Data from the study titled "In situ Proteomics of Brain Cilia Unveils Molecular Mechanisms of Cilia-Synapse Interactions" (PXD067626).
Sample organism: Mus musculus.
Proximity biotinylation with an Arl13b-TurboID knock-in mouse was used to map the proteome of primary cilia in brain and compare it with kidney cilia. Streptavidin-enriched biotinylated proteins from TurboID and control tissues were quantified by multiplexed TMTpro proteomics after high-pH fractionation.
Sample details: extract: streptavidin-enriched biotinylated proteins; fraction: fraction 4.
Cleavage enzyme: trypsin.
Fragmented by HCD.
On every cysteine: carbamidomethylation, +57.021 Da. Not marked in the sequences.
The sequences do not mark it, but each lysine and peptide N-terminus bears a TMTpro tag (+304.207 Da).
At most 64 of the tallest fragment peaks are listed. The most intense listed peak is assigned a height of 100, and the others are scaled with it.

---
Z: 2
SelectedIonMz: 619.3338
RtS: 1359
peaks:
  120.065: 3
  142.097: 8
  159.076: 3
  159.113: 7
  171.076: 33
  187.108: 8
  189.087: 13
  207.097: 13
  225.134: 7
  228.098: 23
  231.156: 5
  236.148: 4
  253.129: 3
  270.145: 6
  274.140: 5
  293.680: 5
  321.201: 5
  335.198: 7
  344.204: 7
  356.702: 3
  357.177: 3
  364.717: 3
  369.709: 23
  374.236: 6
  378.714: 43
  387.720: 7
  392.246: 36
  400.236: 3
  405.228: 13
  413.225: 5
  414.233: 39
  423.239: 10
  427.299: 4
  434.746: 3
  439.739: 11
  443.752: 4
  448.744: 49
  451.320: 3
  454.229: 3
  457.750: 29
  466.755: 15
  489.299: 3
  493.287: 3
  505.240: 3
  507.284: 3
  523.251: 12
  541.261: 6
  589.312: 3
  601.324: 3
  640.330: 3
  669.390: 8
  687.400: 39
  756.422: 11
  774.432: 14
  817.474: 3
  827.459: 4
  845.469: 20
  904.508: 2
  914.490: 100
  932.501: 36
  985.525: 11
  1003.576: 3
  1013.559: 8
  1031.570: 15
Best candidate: SPPTSASVST (secure)
Modified residues: only the fixed ones
Error: +0.7 ppm
Taxon: Mus musculus
Peptide ends: one end was not made by the enzyme
Annotation:
m/z 120.07: y1
m/z 159.08: int(SA)
m/z 159.11: int(SV-CO)
m/z 187.11: int(SV)
m/z 189.09: y2-H2O
m/z 207.10: y2
m/z 274.14: int(SVS)
m/z 357.18: int(PTSA)
m/z 392.25: b1
m/z 454.23: int(PPTSA)
m/z 489.30: b2
m/z 541.26: int(PPTSAS)
m/z 669.39: b4-H2O
m/z 687.40: b4
m/z 756.42: b5-H2O
m/z 774.43: b5
m/z 817.47: a6
m/z 827.46: b6-H2O
m/z 845.47: b6
m/z 904.51: a7
m/z 914.49: b7-H2O
m/z 932.50: b7
m/z 1003.58: a8
m/z 1013.56: b8-H2O
m/z 1031.57: b8